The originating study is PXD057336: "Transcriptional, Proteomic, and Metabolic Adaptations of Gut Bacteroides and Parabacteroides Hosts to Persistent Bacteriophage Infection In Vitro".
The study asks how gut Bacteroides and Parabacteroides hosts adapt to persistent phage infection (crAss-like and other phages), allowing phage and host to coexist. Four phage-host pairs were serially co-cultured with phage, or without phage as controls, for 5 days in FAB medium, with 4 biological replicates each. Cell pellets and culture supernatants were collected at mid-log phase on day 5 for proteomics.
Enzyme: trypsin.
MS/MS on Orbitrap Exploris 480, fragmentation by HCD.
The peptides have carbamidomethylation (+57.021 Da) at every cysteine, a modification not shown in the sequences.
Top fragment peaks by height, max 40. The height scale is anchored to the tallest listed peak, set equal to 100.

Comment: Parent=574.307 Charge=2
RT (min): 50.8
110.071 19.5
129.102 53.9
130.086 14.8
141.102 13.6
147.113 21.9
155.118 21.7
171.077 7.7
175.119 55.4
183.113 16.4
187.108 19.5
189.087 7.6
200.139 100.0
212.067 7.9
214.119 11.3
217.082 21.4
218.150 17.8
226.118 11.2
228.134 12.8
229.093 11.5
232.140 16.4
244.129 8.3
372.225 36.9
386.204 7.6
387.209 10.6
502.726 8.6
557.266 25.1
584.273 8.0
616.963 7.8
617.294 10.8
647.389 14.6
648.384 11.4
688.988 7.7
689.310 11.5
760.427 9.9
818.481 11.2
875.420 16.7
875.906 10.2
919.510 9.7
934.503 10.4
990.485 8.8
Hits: {"NNTGIYIPQK": "99%"}
PTMs: none
Matched intensity: 22%
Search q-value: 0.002
Stretches of unproven order: G4-I7, P8-Q9
Annotated peaks: y1-H2O at 129.102 | y1-NH3 at 130.086 | y1 at 147.113 | b2-NH3 at 212.067 | b2 at 229.093 | y3 at 372.225 | y7 at 818.481